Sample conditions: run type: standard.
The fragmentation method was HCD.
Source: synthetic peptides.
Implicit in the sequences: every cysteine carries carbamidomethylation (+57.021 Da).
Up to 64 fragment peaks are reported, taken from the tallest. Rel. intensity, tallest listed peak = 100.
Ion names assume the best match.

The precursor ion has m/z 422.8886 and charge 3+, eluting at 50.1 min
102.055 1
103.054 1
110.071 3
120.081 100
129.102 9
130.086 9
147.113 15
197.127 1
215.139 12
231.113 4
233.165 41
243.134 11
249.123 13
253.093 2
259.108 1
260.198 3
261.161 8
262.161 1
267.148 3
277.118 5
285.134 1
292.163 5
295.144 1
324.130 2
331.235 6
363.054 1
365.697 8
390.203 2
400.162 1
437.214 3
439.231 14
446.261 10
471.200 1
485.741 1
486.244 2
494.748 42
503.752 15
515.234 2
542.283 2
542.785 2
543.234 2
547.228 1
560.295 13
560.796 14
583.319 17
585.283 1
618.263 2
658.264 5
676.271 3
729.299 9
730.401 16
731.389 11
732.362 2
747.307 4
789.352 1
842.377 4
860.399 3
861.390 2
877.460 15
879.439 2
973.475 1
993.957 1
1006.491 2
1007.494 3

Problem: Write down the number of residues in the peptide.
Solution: A total of 10 residues.

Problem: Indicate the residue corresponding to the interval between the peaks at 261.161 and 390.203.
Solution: The residue mass of glutamate (E) is 129.043, which matches the gap of 129.042.

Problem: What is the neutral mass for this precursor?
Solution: Neutral mass: 1265.644 Da; formula: (m/z − 1.00728) × 3.

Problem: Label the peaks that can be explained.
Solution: y1 147.11, y2 260.20, y3 331.24, y4 446.26, y5 583.32, y5²⁺ 292.16, y6²⁺ 365.70, y7 877.46, y7²⁺ 439.23, y8 1006.49, y8²⁺ 503.75, y9²⁺ 560.30, b2 261.16, b3 390.20, y1-H2O 129.10, y1-NH3 130.09, y8-H2O²⁺ 494.75, a2 233.17, internal LE-CO 215.14, internal LE 243.13, internal EF-CO 249.12, internal HD 253.09, internal EF-H2O 259.11, internal FF-CO 267.15, internal EF 277.12, internal FH 285.13, internal FF 295.14, internal HDA 324.13, internal FHD 400.16, internal HDAL 437.21, internal FHDA 471.20, internal FFHD 547.23, imm E 102.06, imm H 110.07, imm F 120.08, y9²⁺ 13C 560.80, y8 13C 1007.49

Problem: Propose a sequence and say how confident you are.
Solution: FLEFFHDALK
Assignment confidence: 0.99

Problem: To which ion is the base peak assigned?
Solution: The ion at m/z 120.081 is imm F, corresponding to the immonium ion of phenylalanine.

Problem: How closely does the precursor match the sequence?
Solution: Expected m/z 422.8888; deviation -0.4 ppm.

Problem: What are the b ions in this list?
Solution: b2 and b3.

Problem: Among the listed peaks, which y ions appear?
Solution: y1, y2, y3, y4, y5, y6, y7, y8 and y9.